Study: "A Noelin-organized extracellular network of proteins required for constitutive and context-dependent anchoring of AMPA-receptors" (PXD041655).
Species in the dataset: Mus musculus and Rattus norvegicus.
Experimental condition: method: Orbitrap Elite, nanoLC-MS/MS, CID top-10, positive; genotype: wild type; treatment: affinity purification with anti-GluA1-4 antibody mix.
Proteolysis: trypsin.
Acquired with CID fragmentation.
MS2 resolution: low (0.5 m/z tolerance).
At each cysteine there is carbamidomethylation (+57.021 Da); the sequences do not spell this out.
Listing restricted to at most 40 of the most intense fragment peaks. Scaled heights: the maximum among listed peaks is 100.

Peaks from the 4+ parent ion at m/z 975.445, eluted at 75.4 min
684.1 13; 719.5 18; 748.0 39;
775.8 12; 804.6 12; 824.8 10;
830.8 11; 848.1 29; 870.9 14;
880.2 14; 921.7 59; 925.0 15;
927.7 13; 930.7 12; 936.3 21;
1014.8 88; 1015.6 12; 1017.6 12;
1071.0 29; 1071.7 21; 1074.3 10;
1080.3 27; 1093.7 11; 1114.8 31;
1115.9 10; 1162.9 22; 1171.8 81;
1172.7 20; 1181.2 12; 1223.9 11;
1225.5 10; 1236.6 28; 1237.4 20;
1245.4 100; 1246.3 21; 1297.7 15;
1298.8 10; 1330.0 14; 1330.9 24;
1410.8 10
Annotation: 1245.4 = y21(2+); 1014.8 = y17(2+); 1171.8 = y20(2+); 921.7 = y16(2+); 748.0 = y13(2+); 1114.8 = y19(2+); 1071.0 = y18(2+); 848.1 = y15(2+); 719.5 = y12(2+); 1297.7 = b12; 1330.0 = y23(2+); 684.1 = y11(2+); 804.6 = y7 or y14(2+); 1223.9 = y32(3+); 1298.8 = b12+i; 1410.8 = b13
ID: ETQSSESTNEFGIFNSLWFSLGAFMRQGCDISPR (near certain, 99%)
Modified residues: only the fixed ones
Matched intensity: 59%
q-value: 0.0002
Protein: Glutamate receptor (Gria2, Q4LG64)
Organism: Mus musculus
Residues the ladder does not order: E1-T2, Q3-F11, S20-L21, F24-R34